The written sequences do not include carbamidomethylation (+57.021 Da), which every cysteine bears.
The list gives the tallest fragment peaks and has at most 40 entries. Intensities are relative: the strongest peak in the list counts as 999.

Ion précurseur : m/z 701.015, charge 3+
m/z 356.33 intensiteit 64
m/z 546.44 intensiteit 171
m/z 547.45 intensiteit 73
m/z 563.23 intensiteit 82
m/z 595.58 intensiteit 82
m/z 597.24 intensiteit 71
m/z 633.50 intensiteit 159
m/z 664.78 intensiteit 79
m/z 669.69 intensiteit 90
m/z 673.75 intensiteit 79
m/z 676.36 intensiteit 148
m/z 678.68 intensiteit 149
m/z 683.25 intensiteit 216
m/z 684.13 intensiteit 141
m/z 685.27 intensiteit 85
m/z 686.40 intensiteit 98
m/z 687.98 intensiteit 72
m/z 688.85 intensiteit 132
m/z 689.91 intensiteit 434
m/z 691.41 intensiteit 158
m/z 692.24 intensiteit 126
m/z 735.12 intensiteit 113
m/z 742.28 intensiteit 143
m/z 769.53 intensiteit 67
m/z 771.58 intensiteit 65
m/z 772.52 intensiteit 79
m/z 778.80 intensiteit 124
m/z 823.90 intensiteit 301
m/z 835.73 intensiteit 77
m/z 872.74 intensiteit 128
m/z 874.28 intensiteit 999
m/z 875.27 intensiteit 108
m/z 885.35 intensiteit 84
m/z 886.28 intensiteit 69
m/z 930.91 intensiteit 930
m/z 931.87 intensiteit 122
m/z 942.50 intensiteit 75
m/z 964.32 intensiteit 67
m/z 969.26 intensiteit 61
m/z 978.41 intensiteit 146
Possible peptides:
1. RDDVVSVYEEYLSGGVWK - highly likely, 90%
Modified residues: none | Elemental formula: C95H141N23O31 | Bonds covered: 7 of 17 | Protein's organism: Selaginella moellendorffii | Order taken from the database: R1-V7, Y8-Y11
Peaks accounted for: y5 (546.44), y6 (633.50), b7 (771.58), b11++ (678.68), b12++ (735.12), b13++ (778.80), b15++ (835.73), b16++ (885.35), b17++ (978.41), b13-H2O++ (769.53), y5 M+1 (547.45)

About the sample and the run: Sample origin: Selaginella moellendorffii. Sample conditions: run type: fraction series; material: green tissue; extract: native protein extract, size exclusion chromatography; fraction: SEC fraction 30. Protein digestion was performed with trypsin. Mass spectrometer used: Orbitrap Fusion Lumos. Expect fragment mass errors of up to 0.5 m/z.